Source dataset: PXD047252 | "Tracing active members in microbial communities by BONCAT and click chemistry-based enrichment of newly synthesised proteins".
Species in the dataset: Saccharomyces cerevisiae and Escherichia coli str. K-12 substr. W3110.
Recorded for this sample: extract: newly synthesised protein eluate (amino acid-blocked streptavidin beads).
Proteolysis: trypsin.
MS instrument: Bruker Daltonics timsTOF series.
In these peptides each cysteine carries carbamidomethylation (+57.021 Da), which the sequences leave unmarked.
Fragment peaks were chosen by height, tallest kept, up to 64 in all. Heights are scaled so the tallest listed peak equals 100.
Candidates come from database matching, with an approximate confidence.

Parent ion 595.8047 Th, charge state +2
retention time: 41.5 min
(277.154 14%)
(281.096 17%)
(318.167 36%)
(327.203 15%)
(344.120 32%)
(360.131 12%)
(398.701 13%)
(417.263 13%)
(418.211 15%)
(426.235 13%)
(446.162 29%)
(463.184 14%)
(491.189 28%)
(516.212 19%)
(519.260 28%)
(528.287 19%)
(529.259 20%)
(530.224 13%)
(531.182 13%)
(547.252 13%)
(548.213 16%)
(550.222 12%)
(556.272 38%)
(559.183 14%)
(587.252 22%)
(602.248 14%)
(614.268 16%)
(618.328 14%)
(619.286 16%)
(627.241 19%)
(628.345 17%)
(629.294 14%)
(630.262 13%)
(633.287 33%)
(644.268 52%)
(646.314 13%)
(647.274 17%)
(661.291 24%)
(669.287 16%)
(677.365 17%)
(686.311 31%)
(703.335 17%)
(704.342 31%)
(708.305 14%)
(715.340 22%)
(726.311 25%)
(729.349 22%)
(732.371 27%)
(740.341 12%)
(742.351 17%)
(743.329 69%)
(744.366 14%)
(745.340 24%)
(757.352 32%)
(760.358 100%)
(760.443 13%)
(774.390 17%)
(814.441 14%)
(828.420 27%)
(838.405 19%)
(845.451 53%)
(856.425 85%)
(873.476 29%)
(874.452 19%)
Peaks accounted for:
y3 318.167
b3 327.203
b5 556.272
b6 703.335
b7 760.358
y7-NH3 732.371
b6-NH3 686.311
b7-H2O 742.351
b7-NH3 743.329
b8-NH3 856.425
int(NDN) 344.120
int(NDNF) 491.189
Candidates, best first:
1. VINDNFGIIEG [confident, 98%]
Modified residues: none; Elemental formula: C53H83N13O18; Share of listed intensity explained: 33%; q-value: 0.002; Source protein: Glyceraldehyde-3-phosphate dehydrogenase A (gapA, P0A9B4); Protein's organism: Escherichia coli; Precursor neutral mass: 1189.595 Da; Cleavage: one end was not made by the enzyme; Order not shown by the fragments: V1-N3, D4-N5, I9-G11